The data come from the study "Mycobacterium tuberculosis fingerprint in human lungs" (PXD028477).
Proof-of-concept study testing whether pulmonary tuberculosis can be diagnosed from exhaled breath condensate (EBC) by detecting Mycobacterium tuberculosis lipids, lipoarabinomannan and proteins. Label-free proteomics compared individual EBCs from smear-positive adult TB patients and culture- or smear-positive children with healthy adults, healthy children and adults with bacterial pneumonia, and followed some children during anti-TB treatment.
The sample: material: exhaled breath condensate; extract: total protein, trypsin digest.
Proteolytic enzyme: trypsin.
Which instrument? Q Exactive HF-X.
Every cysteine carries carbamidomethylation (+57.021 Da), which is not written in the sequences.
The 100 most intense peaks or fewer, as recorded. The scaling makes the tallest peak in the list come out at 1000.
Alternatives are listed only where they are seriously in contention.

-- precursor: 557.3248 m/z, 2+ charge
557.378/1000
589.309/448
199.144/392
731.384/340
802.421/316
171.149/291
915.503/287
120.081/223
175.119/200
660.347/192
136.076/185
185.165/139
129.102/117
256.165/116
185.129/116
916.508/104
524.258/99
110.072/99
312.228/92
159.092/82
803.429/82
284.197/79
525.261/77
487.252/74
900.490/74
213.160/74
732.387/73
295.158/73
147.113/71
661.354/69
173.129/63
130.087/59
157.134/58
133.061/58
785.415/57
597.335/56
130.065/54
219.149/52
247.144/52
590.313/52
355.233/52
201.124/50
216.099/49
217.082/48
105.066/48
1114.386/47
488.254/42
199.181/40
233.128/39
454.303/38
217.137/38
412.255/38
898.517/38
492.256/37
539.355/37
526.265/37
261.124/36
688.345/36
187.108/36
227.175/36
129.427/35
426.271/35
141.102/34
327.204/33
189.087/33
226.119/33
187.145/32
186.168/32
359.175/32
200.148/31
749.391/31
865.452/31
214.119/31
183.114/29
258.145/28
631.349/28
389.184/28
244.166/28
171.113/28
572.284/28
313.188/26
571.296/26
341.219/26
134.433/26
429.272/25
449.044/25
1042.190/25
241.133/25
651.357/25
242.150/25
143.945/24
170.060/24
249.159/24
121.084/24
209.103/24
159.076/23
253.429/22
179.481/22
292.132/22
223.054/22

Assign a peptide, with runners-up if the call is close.
VVLAAAPPGYR (very strong, 99%)

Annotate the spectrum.
m/z 175.12: y1+
m/z 492.26: y4+
m/z 589.31: y5+
m/z 295.16: y5++
m/z 660.35: y6+
m/z 731.38: y7+
m/z 802.42: y8+
m/z 915.50: y9+
m/z 199.14: b2+
m/z 312.23: b3+
m/z 454.30: b5+
m/z 572.28: y5-NH3+
m/z 171.15: a2+
m/z 157.13: int. LA-CO
m/z 185.13: int. LA
m/z 185.17: int. VL-CO
m/z 213.16: int. VL
m/z 214.12: int. AAA
m/z 256.17: int. LAA
m/z 284.20: int. VLA
m/z 327.20: int. LAAA
m/z 355.23: int. VLAA
m/z 136.08: immonium Y
m/z 186.17: int. VL-CO 13C
m/z 200.15: b2+ 13C
m/z 590.31: y5+ 13C
m/z 661.35: y6+ 13C
m/z 732.39: y7+ 13C
m/z 803.43: y8+ 13C
m/z 916.51: y9+ 13C

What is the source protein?
Transcriptional regulatory protein EmbR (embR, P9WGJ9, Mycobacterium tuberculosis), residues 92 to 102.

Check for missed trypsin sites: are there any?
It has none.

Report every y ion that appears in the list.
y1, y4, y5, y6, y7, y8 and y9.

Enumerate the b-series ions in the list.
b2, b3 and b5.